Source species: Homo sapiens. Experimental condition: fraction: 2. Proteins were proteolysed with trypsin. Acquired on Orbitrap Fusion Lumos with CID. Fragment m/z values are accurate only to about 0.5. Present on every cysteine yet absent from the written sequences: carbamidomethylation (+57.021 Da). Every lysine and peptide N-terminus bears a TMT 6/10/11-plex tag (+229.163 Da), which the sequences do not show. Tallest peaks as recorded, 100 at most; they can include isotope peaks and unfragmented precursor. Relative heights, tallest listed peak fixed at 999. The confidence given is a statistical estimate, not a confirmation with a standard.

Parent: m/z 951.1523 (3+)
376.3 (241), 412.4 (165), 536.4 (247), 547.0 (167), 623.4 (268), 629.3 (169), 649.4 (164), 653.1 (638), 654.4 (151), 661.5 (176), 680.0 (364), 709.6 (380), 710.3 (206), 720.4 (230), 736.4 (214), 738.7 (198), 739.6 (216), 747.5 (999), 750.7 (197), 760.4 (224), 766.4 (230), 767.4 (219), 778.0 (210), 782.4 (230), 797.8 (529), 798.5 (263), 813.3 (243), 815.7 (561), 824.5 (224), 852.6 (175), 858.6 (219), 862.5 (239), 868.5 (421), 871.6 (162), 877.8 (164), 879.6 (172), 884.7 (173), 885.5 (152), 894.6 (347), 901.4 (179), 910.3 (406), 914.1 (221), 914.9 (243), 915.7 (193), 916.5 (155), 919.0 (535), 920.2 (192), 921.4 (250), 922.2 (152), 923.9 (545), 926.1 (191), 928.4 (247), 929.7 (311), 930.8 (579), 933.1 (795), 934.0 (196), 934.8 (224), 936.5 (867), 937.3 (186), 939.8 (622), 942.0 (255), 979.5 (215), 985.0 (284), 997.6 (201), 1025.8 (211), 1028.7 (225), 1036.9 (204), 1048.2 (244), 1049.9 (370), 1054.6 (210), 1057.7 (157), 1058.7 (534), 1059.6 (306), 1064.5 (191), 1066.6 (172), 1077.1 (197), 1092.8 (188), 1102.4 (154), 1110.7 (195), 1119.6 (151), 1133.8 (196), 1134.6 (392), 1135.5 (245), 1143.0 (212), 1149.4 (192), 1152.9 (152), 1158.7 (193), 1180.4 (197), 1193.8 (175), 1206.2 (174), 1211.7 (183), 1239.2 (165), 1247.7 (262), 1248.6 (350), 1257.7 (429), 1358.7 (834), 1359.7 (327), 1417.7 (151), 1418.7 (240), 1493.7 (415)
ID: EM(ox)YLQSLFTPGQFTNEALCK - near certain, 99%
Mods: oxidation on M2 | Formula: C122[13C]8H201N27[15N]2O38S2 | Calculated mass: 2850.4338 Da | Error: +0.5 ppm | Share of listed intensity explained: 25% | Protein's organism: Homo sapiens | Observed mass: 2850.435 Da | Residues whose order the peaks leave open: E1-L4, P10-Q12, T14-E16
Fragment ions: 376.3 [y1]; 536.4 [y2]; 649.4 [y3]; 720.4 [y4]; 747.5 [y11 2+]; 782.4 [b4]; 797.8 [y12 2+]; 871.6 [y13 2+]; 894.6 [b13 2+]; 910.3 [b5]; 979.5 [b6-H2O]; 997.6 [b6]; 1064.5 [y7]; 1066.6 [b16 2+]; 1102.4 [b17 2+]; 1110.7 [b7]; 1158.7 [b18 2+]; 1211.7 [y8]; 1257.7 [b8]; 1358.7 [b9]; 1359.7 [b9 M+1]; 1493.7 [y11]